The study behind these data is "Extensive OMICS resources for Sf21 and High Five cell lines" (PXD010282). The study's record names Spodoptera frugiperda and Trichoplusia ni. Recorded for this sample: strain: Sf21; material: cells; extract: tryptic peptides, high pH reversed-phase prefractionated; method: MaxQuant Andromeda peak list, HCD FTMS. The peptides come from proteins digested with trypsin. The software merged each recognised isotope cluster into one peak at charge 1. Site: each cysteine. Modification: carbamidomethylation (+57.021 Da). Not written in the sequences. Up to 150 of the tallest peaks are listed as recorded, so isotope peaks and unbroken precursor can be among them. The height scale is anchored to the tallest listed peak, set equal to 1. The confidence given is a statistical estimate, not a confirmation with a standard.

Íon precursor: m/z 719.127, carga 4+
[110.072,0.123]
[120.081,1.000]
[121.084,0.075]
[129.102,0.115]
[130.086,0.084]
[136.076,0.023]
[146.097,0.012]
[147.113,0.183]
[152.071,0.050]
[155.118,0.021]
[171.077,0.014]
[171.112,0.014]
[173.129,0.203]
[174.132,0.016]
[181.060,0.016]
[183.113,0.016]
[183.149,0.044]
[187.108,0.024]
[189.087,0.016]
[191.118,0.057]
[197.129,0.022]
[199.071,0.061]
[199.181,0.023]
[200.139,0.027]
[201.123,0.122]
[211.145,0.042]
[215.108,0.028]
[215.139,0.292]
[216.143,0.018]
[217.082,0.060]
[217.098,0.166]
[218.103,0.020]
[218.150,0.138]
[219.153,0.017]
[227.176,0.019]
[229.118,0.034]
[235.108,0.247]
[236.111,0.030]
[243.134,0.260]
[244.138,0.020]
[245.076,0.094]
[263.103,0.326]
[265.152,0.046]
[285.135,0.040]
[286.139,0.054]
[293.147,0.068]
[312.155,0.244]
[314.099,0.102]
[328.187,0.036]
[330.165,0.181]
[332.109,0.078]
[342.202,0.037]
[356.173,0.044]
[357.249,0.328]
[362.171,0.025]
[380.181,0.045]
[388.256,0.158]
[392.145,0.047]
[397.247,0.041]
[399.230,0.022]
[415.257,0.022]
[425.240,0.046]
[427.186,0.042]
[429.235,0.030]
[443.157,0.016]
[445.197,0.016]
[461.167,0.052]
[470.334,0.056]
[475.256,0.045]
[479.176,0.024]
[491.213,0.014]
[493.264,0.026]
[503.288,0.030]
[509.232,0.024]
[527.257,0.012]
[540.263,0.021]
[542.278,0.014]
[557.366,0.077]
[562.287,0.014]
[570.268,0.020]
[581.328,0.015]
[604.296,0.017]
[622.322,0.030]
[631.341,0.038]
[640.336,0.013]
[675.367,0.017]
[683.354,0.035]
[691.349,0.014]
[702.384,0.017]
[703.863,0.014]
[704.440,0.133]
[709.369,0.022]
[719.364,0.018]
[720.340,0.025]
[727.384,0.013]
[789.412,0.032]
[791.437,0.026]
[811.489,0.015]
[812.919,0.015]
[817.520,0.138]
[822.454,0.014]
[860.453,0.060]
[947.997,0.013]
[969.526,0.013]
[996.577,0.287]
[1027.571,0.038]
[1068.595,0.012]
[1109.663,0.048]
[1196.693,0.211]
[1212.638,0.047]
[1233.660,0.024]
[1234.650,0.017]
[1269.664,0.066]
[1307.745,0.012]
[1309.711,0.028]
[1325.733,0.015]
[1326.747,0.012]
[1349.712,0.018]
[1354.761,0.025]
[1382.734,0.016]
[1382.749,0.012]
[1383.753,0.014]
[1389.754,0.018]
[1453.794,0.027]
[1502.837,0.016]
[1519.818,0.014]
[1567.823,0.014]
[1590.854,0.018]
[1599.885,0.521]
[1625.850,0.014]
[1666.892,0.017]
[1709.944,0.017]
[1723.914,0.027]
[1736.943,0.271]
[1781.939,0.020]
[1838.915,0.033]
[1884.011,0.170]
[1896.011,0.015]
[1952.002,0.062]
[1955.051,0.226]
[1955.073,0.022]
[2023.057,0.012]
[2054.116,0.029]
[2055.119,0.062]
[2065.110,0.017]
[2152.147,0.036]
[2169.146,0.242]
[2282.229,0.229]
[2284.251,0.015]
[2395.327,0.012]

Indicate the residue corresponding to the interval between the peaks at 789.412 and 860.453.
For a gap of 71.041, the match is alanine (A), with residue mass 71.037.

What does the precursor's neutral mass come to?
It comes to 2872.479 Da, via (m/z − 1.00728) × 4.

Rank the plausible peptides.
FDESILDVAFHPLRPYIASAGADGLAK, probability 99%

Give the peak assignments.
110.07 -> immonium H | 120.08 -> immonium F | 121.08 -> immonium F 13C | 129.10 -> y1-H2O | 130.09 -> y1-NH3 | 136.08 -> immonium Y | 147.11 -> y1 | 171.11 -> internal VA | 183.15 -> internal PL-CO | 189.09 -> internal ES-CO | 199.07 -> internal ES-H2O | 199.18 -> internal IL-CO | 200.14 -> y2-H2O | 201.12 -> y2-NH3 | 211.15 -> internal PL | 217.08 -> internal ES | 218.15 -> y2 | 219.15 -> y2 13C | 227.18 -> internal IL | 229.12 -> internal LD | 235.11 -> a2 | 236.11 -> a2 13C | 245.08 -> internal DE | 263.10 -> b2 | 285.14 -> internal FH | 286.14 -> internal DVA | 312.16 -> internal ESI-H2O | 314.10 -> internal DES-H2O | 328.19 -> internal LDV | 330.17 -> internal ESI | 332.11 -> internal DES | 342.20 -> internal ILD | 356.17 -> internal AFH | 388.26 -> y4 | 392.15 -> b3 | 429.24 -> internal SILD | 445.20 -> internal DESI | 461.17 -> b4-H2O | 479.18 -> b4 | 503.29 -> y5 | 631.34 -> y7 | 702.38 -> y8 | 789.41 -> y9 | 791.44 -> y16-H2O++ | 860.45 -> y10 | 1027.57 -> y20++ | 1389.75 -> y14 | 1502.84 -> y15 | 1599.89 -> y16 | 1736.94 -> y17 | 1884.01 -> y18 | 1955.05 -> y19 | 2054.12 -> y20 | 2055.12 -> y20 13C | 2169.15 -> y21 | 2282.23 -> y22 | 2395.33 -> y23

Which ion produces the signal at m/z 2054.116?
The peak at m/z 2054.116 belongs to y20, i.e. the last 20 residues (VAFHPLRPYIASAGADGLAK), charge 1+.

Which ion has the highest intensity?
The annotation at m/z 120.081 is immonium F, which stands for the immonium ion of phenylalanine.

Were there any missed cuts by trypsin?
None present.

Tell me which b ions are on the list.
b2, b3 and b4.